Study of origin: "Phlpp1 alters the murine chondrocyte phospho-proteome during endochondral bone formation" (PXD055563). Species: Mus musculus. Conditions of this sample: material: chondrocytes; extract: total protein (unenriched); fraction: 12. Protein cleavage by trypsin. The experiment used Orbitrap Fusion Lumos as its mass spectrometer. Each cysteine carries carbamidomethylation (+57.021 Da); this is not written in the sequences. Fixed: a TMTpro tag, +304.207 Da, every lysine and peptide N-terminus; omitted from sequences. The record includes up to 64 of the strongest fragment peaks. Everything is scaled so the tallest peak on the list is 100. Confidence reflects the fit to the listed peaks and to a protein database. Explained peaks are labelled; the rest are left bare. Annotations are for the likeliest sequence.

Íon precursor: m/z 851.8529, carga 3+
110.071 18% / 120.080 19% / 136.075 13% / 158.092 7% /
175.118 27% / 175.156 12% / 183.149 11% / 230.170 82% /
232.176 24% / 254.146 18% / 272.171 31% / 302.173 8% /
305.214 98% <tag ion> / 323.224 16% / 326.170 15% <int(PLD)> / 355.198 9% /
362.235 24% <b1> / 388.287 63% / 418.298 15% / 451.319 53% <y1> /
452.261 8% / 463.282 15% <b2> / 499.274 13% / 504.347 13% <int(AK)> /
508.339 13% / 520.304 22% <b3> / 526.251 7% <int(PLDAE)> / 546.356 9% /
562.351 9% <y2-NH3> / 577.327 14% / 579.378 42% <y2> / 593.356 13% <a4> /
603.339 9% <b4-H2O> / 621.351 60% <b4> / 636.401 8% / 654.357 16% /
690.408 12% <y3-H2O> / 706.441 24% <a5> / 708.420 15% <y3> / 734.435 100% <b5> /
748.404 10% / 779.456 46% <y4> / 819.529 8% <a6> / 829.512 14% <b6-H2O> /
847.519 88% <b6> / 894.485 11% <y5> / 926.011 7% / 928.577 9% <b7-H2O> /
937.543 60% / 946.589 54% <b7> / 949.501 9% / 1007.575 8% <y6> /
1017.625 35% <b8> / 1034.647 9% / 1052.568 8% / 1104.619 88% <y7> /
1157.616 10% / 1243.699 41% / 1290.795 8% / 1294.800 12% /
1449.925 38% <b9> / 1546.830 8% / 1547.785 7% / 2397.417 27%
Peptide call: GTGTIIVAKPLDAEQK
Posterior probability: 99%
Chemical formula: C96[13C]21H200N22[15N]6O33; Share of listed intensity explained: 58%; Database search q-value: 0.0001; Protein: FAT atypical cadherin 1 (Fat1, A0A1L1SQU7); Taxon: Mus musculus; Precursor neutral mass: 2552.537 Da; Residues the ladder does not order: none